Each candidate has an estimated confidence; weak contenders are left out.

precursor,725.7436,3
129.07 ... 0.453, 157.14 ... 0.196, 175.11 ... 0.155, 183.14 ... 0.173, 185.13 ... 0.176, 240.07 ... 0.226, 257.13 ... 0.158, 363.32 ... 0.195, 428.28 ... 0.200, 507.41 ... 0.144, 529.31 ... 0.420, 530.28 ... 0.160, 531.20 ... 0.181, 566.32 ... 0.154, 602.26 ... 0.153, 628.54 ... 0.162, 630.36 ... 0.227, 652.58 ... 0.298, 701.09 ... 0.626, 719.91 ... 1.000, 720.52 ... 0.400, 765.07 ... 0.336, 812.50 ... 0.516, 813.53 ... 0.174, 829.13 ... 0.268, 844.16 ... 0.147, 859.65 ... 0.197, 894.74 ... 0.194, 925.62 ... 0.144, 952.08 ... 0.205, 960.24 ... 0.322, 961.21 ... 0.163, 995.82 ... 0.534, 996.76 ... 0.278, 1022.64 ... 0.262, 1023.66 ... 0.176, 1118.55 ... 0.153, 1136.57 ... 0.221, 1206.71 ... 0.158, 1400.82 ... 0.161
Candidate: QQSFGVKPPPSPLSPVPSVVK
Assignment confidence: 99%
Elemental formula: C101H163N25O28
Theoretical neutral mass: 2174.2099 Da
Precursor mass error: -0.4 ppm
Share of listed intensity explained: 61%
Bond coverage: 11 of 20
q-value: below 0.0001
Measured neutral mass: 2174.209 Da
Annotated peaks:
129.07 ... 0.453 [y1-H2O], 157.14 ... 0.196 [unassigned], 175.11 ... 0.155 [unassigned], 183.14 ... 0.173 [unassigned], 185.13 ... 0.176 [unassigned], 240.07 ... 0.226 [b2-NH3], 257.13 ... 0.158 [b2], 363.32 ... 0.195 [y7^2], 428.28 ... 0.200 [unassigned], 507.41 ... 0.144 [unassigned], 529.31 ... 0.420 [y5], 530.28 ... 0.160 [unassigned], 531.20 ... 0.181 [b5-NH3], 566.32 ... 0.154 [unassigned], 602.26 ... 0.153 [unassigned], 628.54 ... 0.162 [y6], 630.36 ... 0.227 [b6-NH3], 652.58 ... 0.298 [y13^2], 701.09 ... 0.626 [y14^2], 719.91 ... 1.000 [p-H2O^3], 720.52 ... 0.400 [unassigned], 765.07 ... 0.336 [y15^2], 812.50 ... 0.516 [y8], 813.53 ... 0.174 [y8+i], 829.13 ... 0.268 [unassigned], 844.16 ... 0.147 [unassigned], 859.65 ... 0.197 [unassigned], 894.74 ... 0.194 [unassigned], 925.62 ... 0.144 [y9], 952.08 ... 0.205 [unassigned], 960.24 ... 0.322 [y19^2], 961.21 ... 0.163 [unassigned], 995.82 ... 0.534 [unassigned], 996.76 ... 0.278 [unassigned], 1022.64 ... 0.262 [y10], 1023.66 ... 0.176 [y10+i], 1118.55 ... 0.153 [unassigned], 1136.57 ... 0.221 [b11-NH3], 1206.71 ... 0.158 [y12], 1400.82 ... 0.161 [y14]

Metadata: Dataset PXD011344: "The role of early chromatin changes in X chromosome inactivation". Material from Mus musculus was analysed. Experimental condition: strain: TX1072 female embryonic stem cell line or derived clone; material: embryonic stem cell nuclear extract; extract: anti-FLAG immunoprecipitation, on-bead digest. The protease here was trypsin. Instrument used: Orbitrap Fusion. Fragmentation used: HCD. MS2 resolution: low (0.5 m/z tolerance).